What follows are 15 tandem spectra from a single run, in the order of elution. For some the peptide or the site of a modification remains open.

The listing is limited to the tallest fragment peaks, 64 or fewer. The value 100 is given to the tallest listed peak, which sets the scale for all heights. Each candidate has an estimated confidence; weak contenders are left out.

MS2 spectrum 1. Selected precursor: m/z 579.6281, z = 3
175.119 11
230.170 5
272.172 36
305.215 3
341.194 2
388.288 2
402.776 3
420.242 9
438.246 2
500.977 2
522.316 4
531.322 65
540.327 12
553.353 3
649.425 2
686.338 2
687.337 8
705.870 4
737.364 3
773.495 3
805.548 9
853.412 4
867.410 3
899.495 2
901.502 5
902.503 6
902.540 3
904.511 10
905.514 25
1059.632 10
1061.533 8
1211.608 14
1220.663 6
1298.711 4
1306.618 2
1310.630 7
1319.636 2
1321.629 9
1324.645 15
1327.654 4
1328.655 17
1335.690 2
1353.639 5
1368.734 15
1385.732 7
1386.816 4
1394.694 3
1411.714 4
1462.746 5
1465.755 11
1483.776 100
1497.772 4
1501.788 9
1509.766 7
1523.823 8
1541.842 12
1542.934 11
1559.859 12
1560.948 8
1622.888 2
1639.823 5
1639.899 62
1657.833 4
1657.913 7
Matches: {"[TMTpro]-DSTEEK[TMTpro]S[Phospho]PR": "90%"}
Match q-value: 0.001
What each peak is: 175.119 y_1; 272.172 y_2; 420.242 b_1; 737.364 b_4; 1298.711 b_6; 341.194 y_3-H3PO4; 773.495 y_4-H3PO4; 902.540 y_5-H3PO4; 305.215 cleaved tag

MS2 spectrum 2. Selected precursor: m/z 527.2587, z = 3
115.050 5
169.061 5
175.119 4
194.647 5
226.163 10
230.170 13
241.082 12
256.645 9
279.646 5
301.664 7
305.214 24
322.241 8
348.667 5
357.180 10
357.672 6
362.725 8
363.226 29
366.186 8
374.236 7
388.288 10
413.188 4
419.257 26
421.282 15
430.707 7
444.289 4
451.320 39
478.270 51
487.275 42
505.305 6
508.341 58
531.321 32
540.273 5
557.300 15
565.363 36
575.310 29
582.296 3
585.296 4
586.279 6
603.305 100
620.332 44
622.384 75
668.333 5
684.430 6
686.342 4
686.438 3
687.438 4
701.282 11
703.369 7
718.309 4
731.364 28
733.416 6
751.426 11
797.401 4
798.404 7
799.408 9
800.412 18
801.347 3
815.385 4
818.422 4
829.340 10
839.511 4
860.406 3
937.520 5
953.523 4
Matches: {"[TMTpro]-NS[Phospho]DQEGGGK[TMTpro]": "99%"}
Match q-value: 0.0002 | Source protein: Serine/arginine repetitive matrix protein 1 (Srrm1, Q52KI8)
What each peak is: 451.320 y_1; 226.163 y_1^2; 508.341 y_2; 565.363 y_3; 622.384 y_4; 751.426 y_5; 419.257 b_1; 701.282 b_3; 829.340 b_4; 733.416 y_5-H2O; 603.305 b_3-H3PO4; 731.364 b_4-H3PO4; 860.406 b_5-H3PO4; 801.347 a_4; 115.050 int(GG); 305.214 cleaved tag

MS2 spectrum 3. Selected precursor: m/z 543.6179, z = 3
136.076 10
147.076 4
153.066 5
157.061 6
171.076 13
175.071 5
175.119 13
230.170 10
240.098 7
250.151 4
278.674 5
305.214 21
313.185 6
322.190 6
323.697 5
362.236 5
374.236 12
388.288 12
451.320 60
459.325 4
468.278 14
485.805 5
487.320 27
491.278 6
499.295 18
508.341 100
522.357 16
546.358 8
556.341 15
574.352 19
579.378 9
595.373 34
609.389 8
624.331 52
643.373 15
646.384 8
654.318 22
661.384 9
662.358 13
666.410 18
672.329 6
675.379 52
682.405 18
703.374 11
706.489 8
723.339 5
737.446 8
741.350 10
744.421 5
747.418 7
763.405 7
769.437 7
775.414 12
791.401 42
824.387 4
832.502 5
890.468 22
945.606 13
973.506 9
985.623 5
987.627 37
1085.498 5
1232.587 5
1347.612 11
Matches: {"[TMTpro]-S[Phospho]LSSTSSSGK[TMTpro]": "98%"}
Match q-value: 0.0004 | Source protein: Mutated in colorectal cancers (Mcc, E9PWI3)
What each peak is: 451.320 y_1; 508.341 y_2; 595.373 y_3; 682.405 y_4; 769.437 y_5; 672.329 b_3; 487.320 b_2-H3PO4; 574.352 b_3-H3PO4; 654.318 b_3-H2O; 661.384 b_4-H3PO4; 741.350 b_4-H2O; 305.214 cleaved tag

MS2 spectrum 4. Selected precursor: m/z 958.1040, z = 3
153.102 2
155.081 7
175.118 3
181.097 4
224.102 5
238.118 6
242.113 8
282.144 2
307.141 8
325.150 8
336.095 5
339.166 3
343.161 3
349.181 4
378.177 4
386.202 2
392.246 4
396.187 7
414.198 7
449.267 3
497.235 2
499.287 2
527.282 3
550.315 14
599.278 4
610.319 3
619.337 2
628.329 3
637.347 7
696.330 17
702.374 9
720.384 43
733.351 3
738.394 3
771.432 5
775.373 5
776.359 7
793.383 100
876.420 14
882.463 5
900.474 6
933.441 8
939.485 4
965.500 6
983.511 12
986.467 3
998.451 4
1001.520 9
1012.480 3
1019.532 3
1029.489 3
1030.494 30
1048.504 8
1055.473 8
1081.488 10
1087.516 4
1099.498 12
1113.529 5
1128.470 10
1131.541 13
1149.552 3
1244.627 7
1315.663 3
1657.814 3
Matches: {"[TMTpro]-SGTST[Phospho]PTTPGSTAITPGT[Phospho]PPSYSSR": "65%", "[TMTpro]-SGTSTPT[Phospho]TPGSTAITPGT[Phospho]PPSYSSR": "15%", "[TMTpro]-SGTSTPTT[Phospho]PGSTAITPGT[Phospho]PPSYSSR": "15%"}
Source protein: Microtubule-associated protein 2 (Map2, P20357)
What each peak is, assuming the first: 175.118 y_1; 349.181 y_3; 599.278 y_5; 696.330 y_6; 793.383 y_7; 1128.470 y_10; 392.246 b_1; 449.267 b_2; 550.315 b_3; 637.347 b_4; 775.373 y_7-H2O; 776.359 y_7-NH3; 876.420 y_8-H3PO4; 933.441 y_9-H3PO4; 1030.494 y_10-H3PO4; 1131.541 y_11-H3PO4; 1244.627 y_12-H3PO4; 1315.663 y_13-H3PO4; 1657.814 y_17-H3PO4; 619.337 b_4-H2O; 720.384 b_5-H3PO4; 998.451 b_7-H2O; 1019.532 b_8-H3PO4; 1099.498 b_8-H2O; 155.081 int(PG); 224.102 int(PGS-H2O); 242.113 int(PGS); 282.144 int(PPS); 336.095 int(PGT[Phospho]); 343.161 int(TPGS); 414.198 int(PGSTA); 527.282 int(PGSTAI)

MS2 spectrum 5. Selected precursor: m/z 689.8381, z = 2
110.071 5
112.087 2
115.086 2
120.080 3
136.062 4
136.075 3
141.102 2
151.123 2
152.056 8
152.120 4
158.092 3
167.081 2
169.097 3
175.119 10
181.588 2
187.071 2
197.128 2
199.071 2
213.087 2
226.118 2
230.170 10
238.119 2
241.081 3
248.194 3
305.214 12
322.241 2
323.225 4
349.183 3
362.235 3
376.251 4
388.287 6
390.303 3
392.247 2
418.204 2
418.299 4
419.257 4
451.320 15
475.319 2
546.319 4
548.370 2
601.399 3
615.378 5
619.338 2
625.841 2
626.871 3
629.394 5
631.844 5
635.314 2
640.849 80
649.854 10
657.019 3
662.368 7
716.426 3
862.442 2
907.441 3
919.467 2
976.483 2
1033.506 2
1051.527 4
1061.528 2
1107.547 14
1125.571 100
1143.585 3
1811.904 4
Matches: {"[TMTpro]-GGPISFS[Phospho]SSR": "90%"}
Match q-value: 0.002 | Source protein: Myosin-10 (Myh10, Q61879)
What each peak is: 175.119 y_1; 349.183 y_3; 362.235 b_1; 419.257 b_2; 629.394 b_4; 716.426 b_5; 158.092 y_1-NH3; 418.204 y_4-H3PO4; 862.442 y_8-H3PO4; 919.467 y_9-H3PO4; 601.399 a_4; 640.849 precursor-H3PO4^2; 112.087 immonium R-NH3; 120.080 immonium F; 305.214 cleaved tag

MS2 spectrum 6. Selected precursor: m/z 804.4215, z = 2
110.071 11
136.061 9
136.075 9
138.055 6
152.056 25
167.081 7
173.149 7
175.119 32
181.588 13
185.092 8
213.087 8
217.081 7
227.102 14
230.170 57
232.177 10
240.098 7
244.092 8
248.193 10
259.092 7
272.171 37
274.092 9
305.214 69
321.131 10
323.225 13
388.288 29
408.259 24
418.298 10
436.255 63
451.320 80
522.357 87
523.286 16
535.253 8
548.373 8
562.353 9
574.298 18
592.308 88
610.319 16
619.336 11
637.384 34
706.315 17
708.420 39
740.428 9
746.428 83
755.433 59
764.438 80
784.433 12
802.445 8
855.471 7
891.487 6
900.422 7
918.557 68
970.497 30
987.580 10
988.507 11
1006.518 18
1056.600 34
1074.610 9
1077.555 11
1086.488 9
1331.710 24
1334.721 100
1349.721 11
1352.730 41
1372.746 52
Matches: {"[TMTpro]-MSS[Phospho]PLADAK[TMTpro]": "99%"}
Source protein: Nuclear pore complex protein Nup153 (Nup153, E9Q3G8)
What each peak is: 451.320 y_1; 522.357 y_2; 637.384 y_3; 708.420 y_4; 918.557 y_6; 436.255 b_1; 523.286 b_2; 900.422 b_5; 1086.488 b_7; 987.580 y_7-H3PO4; 1074.610 y_8-H3PO4; 592.308 b_3-H3PO4; 802.445 b_5-H3PO4; 988.507 b_7-H3PO4; 408.259 a_1; 755.433 precursor-H3PO4^2; 305.214 cleaved tag

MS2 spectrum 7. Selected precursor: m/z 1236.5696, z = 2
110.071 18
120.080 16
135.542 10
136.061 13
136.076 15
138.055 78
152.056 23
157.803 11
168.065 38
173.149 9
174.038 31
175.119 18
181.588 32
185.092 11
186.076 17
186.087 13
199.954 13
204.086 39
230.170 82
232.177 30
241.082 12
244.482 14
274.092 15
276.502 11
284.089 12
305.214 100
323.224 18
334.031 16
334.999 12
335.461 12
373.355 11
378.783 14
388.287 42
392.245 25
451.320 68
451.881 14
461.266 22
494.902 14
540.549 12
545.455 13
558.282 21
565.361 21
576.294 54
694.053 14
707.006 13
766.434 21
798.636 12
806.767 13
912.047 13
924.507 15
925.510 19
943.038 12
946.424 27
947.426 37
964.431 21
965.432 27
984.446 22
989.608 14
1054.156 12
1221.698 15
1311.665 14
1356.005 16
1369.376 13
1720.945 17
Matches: {"[TMTpro]-SS[Phospho]DSWDVWGSGSASNNK[TMTpro]": "85%", "[TMTpro]-S[Phospho]SDSWDVWGSGSASNNK[TMTpro]": "5%", "[TMTpro]-SSDS[Phospho]WDVWGSGSASNNK[TMTpro]": "5%"}
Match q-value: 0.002 | Source protein: ADP-ribosylation factor GTPase-activating protein 1 (Arfgap1, Q9EPJ9)
What each peak is, assuming the first: 451.320 y_1; 565.361 y_2; 766.434 y_4; 924.507 y_6; 1311.665 y_10; 392.245 b_1; 461.266 b_2-H3PO4; 576.294 b_3-H3PO4; 964.431 b_6-H3PO4; 305.214 cleaved tag

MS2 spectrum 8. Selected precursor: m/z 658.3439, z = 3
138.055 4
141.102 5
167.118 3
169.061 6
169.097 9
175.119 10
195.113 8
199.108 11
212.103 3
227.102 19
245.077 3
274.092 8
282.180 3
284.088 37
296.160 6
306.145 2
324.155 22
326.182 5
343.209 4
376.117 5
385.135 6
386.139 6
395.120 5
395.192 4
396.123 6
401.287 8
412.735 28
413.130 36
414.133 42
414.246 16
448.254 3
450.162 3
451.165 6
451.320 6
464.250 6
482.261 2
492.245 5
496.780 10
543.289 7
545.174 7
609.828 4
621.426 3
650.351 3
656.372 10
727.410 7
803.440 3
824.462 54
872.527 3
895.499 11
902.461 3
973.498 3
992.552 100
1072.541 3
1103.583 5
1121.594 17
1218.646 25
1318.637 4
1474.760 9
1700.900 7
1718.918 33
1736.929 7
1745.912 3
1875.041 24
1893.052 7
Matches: {"[TMTpro]-TQRLS[Phospho]AETWDLLR": "70%", "[TMTpro]-TQRLSAET[Phospho]WDLLR": "15%", "anything else": "15%"}
Source protein: G-protein-signaling modulator 1 (Gpsm1, Q6IR34)
What each peak is, assuming the first: 175.119 y_1; 401.287 y_3; 803.440 y_6; 1072.541 y_9-H3PO4; 872.527 b_5-H3PO4; 1474.760 b_10-H3PO4; 1700.900 b_12-H3PO4

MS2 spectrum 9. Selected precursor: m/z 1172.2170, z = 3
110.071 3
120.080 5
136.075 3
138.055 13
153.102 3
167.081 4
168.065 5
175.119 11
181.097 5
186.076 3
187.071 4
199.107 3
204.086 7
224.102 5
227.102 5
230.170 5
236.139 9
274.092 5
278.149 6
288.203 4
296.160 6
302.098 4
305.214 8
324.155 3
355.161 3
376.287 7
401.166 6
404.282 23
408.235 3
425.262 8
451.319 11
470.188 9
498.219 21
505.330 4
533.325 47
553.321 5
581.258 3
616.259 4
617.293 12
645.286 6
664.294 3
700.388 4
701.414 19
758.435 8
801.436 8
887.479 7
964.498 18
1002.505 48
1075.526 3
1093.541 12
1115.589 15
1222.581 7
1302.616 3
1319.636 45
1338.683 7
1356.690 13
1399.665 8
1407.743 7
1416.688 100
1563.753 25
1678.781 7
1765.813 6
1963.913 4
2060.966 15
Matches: {"[TMTpro]-VEPAGEDLGTT[Phospho]PPTSDFPPEEYTFQHLR": "75%", "[TMTpro]-VEPAGEDLGT[Phospho]TPPTSDFPPEEYTFQHLR": "20%"}
Source protein: Nuclear factor of activated T-cells, cytoplasmic 1 (Nfatc1, O88942)
What each peak is, assuming the first: 175.119 y_1; 288.203 y_2; 425.262 y_3; 553.321 y_4; 700.388 y_5; 801.436 y_6; 964.498 y_7; 1093.541 y_8; 1222.581 y_9; 1319.636 y_10; 1416.688 y_11; 1563.753 y_12; 1678.781 y_13; 1765.813 y_14; 1963.913 y_16; 2060.966 y_17; 404.282 b_1; 533.325 b_2; 701.414 b_4; 758.435 b_5; 887.479 b_6; 1002.505 b_7; 1115.589 b_8; 408.235 y_3-NH3; 1075.526 y_8-H2O; 1302.616 y_10-NH3; 1399.665 y_11-NH3; 1356.690 b_11-H3PO4; 376.287 a_1; 505.330 a_2; 181.097 int(PT-H2O); 187.071 int(GE); 199.107 int(PT); 227.102 int(EP); 278.149 int(PPT-H2O); 296.160 int(PPT); 302.098 int(GED); 324.155 int(PPE); 355.161 int(EPAG); 401.166 int(PTSD); 470.188 int(PAGED); 498.219 int(PPTSD); 616.259 int(PPEEY); 645.286 int(PPTSDF); 110.071 immonium H; 120.080 immonium F; 136.075 immonium Y; 305.214 cleaved tag

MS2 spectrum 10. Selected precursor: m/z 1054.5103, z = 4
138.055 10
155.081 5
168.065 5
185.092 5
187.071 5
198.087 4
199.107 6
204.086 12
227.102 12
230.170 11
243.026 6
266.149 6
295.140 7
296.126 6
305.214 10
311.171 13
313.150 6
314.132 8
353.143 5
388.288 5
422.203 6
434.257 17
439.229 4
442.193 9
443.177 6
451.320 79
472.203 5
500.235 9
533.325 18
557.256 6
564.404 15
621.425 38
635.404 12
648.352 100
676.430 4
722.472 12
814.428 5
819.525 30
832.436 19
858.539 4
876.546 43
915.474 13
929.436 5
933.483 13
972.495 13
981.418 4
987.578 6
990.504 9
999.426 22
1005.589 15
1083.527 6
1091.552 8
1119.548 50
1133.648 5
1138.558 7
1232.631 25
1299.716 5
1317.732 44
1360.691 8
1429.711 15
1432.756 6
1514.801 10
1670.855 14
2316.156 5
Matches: {"[TMTpro]-EVDPSTGELQS[Phospho]LQMPESEGPSSLDPSQEGPTGLK[TMTpro]": "80%", "[TMTpro]-EVDPSTGELQSLQMPES[Phospho]EGPSSLDPSQEGPTGLK[TMTpro]": "5%", "[TMTpro]-EVDPSTGELQSLQMPESEGPS[Phospho]SLDPSQEGPTGLK[TMTpro]": "5%", "[TMTpro]-EVDPSTGELQSLQMPESEGPSS[Phospho]LDPSQEGPTGLK[TMTpro]": "5%"}
Source protein: Sequestosome-1 (Sqstm1, Q64337)
What each peak is, assuming the first: 451.320 y_1; 564.404 y_2; 621.425 y_3; 722.472 y_4; 819.525 y_5; 876.546 y_6; 1005.589 y_7; 1133.648 y_8; 1317.732 y_10; 1432.756 y_11; 2316.156 y_20; 434.257 b_1; 533.325 b_2; 648.352 b_3; 832.436 b_5; 933.483 b_6; 990.504 b_7; 1119.548 b_8; 1232.631 b_9; 1360.691 b_10; 858.539 y_6-H2O; 987.578 y_7-H2O; 1299.716 y_10-H2O; 814.428 b_5-H2O; 915.474 b_6-H2O; 972.495 b_7-H2O; 1429.711 b_11-H3PO4; 1670.855 b_13-H3PO4; 1091.552 a_8; 155.081 int(GP); 185.092 int(PS); 187.071 int(GE); 199.107 int(PT); 227.102 int(PE); 295.140 int(PSQ-H2O); 296.126 int(PES-H2O); 313.150 int(PSQ); 314.132 int(PES); 442.193 int(PSQE); 443.177 int(PESE); 472.203 int(PSTGE); 500.235 int(PSSLD); 305.214 cleaved tag

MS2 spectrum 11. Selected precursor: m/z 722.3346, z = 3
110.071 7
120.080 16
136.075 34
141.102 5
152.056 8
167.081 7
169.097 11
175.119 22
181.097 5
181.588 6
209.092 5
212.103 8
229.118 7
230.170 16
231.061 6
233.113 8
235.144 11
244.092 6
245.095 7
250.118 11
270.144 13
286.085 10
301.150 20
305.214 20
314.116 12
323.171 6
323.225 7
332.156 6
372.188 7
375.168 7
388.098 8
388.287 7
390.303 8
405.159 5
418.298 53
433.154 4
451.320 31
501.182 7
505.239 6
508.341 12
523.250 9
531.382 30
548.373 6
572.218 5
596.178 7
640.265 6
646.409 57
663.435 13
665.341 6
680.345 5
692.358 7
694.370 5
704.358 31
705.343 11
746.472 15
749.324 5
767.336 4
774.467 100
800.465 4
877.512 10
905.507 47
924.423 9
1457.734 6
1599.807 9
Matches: {"[TMTpro]-ILDQMPAT[Phospho]PSSPM[Oxidation]YVD": "50%", "[TMTpro]-ILDQMPATPSS[Phospho]PM[Oxidation]YVD": "35%", "[TMTpro]-ILDQMPATPS[Phospho]SPM[Oxidation]YVD": "5%"}
Source protein: Dual specificity mitogen-activated protein kinase kinase 4 (Map2k4, P47809)
What each peak is, assuming the first: 233.113 y_2; 640.265 y_5; 418.298 b_1; 531.382 b_2; 646.409 b_3; 774.467 b_4; 905.507 b_5; 390.303 a_1; 746.472 a_4; 877.512 a_5; 136.075 immonium Y; 305.214 cleaved tag

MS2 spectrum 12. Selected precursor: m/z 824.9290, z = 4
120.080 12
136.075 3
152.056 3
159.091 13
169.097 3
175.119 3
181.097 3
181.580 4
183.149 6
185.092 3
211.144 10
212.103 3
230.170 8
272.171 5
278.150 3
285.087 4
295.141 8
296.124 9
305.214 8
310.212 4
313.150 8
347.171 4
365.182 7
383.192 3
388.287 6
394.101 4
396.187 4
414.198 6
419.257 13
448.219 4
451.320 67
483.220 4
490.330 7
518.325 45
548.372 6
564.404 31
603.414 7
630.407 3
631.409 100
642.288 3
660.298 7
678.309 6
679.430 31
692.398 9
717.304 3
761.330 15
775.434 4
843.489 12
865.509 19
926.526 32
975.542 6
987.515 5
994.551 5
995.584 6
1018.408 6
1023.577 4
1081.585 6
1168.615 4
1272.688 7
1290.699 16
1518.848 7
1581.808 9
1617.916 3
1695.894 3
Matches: {"[TMTpro]-NVIPDT[Phospho]PPSTPLVPSQTSSEWDIK[TMTpro]": "85%", "[TMTpro]-NVIPDTPPST[Phospho]PLVPSQTSSEWDIK[TMTpro]": "10%"}
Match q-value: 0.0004 | Source protein: A kinase anchor protein 11 (Akap11, E9Q777)
What each peak is, assuming the first: 451.320 y_1; 564.404 y_2; 679.430 y_3; 865.509 y_4; 994.551 y_5; 1081.585 y_6; 1168.615 y_7; 1581.808 y_11; 419.257 b_1; 518.325 b_2; 631.409 b_3; 843.489 b_5; 926.526 b_6-H3PO4; 1023.577 b_7-H3PO4; 1518.848 b_12-H3PO4; 1617.916 b_13-H3PO4; 490.330 a_2; 603.414 a_3; 183.149 int(IP-CO); 185.092 int(PS); 211.144 int(IP); 295.141 int(PSQ-H2O); 310.212 int(VIP); 313.150 int(PSQ); 383.192 int(PPST); 394.101 int(PDT[Phospho]); 414.198 int(PSQT); 159.091 immonium W; 305.214 cleaved tag

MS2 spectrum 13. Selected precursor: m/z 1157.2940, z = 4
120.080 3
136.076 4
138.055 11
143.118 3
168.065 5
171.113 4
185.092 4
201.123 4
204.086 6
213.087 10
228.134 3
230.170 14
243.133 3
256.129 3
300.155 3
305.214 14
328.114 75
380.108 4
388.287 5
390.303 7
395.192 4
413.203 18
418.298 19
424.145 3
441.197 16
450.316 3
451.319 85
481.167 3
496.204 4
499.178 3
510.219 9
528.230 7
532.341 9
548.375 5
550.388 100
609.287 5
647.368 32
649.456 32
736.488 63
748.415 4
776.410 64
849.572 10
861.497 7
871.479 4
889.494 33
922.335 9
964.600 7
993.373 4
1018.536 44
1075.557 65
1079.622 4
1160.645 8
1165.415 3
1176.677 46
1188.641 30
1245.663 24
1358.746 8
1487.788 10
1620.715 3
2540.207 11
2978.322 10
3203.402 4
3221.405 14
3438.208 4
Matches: {"[TMTpro]-INDELEGLGLEGGS[Phospho]EGEAPRDDC[Carbamidomethyl]YDSSSLPDDISVVK[TMTpro]": "70%", "[TMTpro]-INDELEGLGLEGGSEGEAPRDDC[Carbamidomethyl]YDS[Phospho]SSLPDDISVVK[TMTpro]": "10%", "[TMTpro]-INDELEGLGLEGGSEGEAPRDDC[Carbamidomethyl]YDSSS[Phospho]LPDDISVVK[TMTpro]": "10%", "[TMTpro]-INDELEGLGLEGGSEGEAPRDDC[Carbamidomethyl]YDSS[Phospho]SLPDDISVVK[TMTpro]": "5%"}
Source protein: BEN domain-containing protein 3 (Bend3, Q6PAL0)
What each peak is, assuming the first: 451.319 y_1; 550.388 y_2; 649.456 y_3; 736.488 y_4; 849.572 y_5; 964.600 y_6; 1079.622 y_7; 1176.677 y_8; 418.298 b_1; 532.341 b_2; 647.368 b_3; 776.410 b_4; 889.494 b_5; 1018.536 b_6; 1075.557 b_7; 1188.641 b_8; 1245.663 b_9; 1358.746 b_10; 1487.788 b_11; 871.479 b_5-H2O; 2540.207 b_22-H3PO4; 2978.322 b_25-H3PO4; 390.303 a_1; 748.415 a_4; 861.497 a_5; 1160.645 a_8; 143.118 int(GL-CO); 171.113 int(GL); 185.092 int(PD-CO); 201.123 int(SL); 213.087 int(PD); 228.134 int(GLG); 243.133 int(EL); 300.155 int(LEG); 328.114 int(PDD); 413.203 int(SLPD); 441.197 int(LPDD); 528.230 int(PDDIS); 136.076 immonium Y; 305.214 cleaved tag

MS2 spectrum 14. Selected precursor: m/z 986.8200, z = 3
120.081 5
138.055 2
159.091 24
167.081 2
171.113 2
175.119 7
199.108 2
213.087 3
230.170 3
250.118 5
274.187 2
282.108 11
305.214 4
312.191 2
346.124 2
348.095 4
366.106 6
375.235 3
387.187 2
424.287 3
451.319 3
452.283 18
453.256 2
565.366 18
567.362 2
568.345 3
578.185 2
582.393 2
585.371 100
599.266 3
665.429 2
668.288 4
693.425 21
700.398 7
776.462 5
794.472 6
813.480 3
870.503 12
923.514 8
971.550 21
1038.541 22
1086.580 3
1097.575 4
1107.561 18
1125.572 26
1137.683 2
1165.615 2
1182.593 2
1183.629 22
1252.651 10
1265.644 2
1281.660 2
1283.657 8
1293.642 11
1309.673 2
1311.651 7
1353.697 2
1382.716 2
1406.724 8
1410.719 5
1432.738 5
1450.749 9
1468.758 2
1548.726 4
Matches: {"[TMTpro]-FLQTEDSWVPTS[Phospho]PDTGLDPLTVR": "98%"}
Source protein: Ribonuclease P protein subunit p25-like protein (Rpp25l, Q99JH1)
What each peak is: 175.119 y_1; 274.187 y_2; 375.235 y_3; 585.371 y_5; 700.398 y_6; 813.480 y_7; 870.503 y_8; 971.550 y_9; 1086.580 y_10; 1183.629 y_11; 1548.726 y_14; 452.283 b_1; 565.366 b_2; 693.425 b_3; 794.472 b_4; 923.514 b_5; 1038.541 b_6; 1125.572 b_7; 1311.651 b_8; 1410.719 b_9; 567.362 y_5-H2O; 568.345 y_5-NH3; 1165.615 y_11-H2O; 1252.651 y_12-H3PO4; 1353.697 y_13-H3PO4; 1450.749 y_14-H3PO4; 776.462 b_4-H2O; 1107.561 b_7-H2O; 1293.642 b_8-H2O; 424.287 a_1; 665.429 a_3; 1097.575 a_7; 1283.657 a_8; 1382.716 a_9; 171.113 int(GL); 199.108 int(PT); 213.087 int(PD); 312.191 int(PLT); 346.124 int(TED); 348.095 int(PTS[Phospho]-H2O); 366.106 int(PTS[Phospho]); 387.187 int(DTGL); 578.185 int(PTS[Phospho]PD); 599.266 int(PDTGLD); 120.081 immonium F; 159.091 immonium W; 305.214 cleaved tag

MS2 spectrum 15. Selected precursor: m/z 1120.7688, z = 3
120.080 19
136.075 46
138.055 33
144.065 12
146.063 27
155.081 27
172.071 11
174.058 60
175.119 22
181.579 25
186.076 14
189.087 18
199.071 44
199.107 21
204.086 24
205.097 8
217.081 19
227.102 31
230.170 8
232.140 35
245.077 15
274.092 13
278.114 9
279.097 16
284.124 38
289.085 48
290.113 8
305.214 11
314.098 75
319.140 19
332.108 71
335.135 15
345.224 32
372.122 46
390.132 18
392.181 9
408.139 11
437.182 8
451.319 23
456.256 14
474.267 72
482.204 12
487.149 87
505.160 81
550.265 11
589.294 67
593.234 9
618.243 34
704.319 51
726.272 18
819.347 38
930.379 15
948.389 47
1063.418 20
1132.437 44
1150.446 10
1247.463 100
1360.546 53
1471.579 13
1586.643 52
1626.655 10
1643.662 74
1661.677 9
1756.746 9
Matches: {"[Acetyl]-MDTDLYDEFGNYIGPELDS[Phospho]DEDDDELGR": "99%"}
Source protein: 116 kDa U5 small nuclear ribonucleoprotein component (Eftud2, O08810)
What each peak is: 175.119 y_1; 232.140 y_2; 345.224 y_3; 474.267 y_4; 589.294 y_5; 704.319 y_6; 819.347 y_7; 948.389 y_8; 1063.418 y_9; 174.058 b_1; 289.085 b_2; 390.132 b_3; 505.160 b_4; 618.243 b_5; 456.256 y_4-H2O; 930.379 y_8-H2O; 1132.437 y_10-H3PO4; 1247.463 y_11-H3PO4; 1360.546 y_12-H3PO4; 1586.643 y_14-H3PO4; 1643.662 y_15-H3PO4; 1756.746 y_16-H3PO4; 372.122 b_3-H2O; 487.149 b_4-H2O; 146.063 a_1; 155.081 int(GP); 172.071 int(GN); 189.087 int(DT-CO); 199.071 int(DT-H2O); 199.107 int(PE-CO); 205.097 int(FG); 217.081 int(DT); 227.102 int(PE); 245.077 int(DE); 278.114 int(NY); 279.097 int(YD); 284.124 int(GPE); 314.098 int(DTD-H2O); 319.140 int(FGN); 332.108 int(DTD); 335.135 int(GNY); 392.181 int(DLY); 408.139 int(YDE); 482.204 int(FGNY); 120.080 immonium F; 136.075 immonium Y

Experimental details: The sample was obtained from Mus musculus. Sample conditions: material: chondrocytes; extract: phosphopeptide enriched (Fe-NTA); fraction: 10. The sample was digested using trypsin. Data acquired on Orbitrap Fusion Lumos.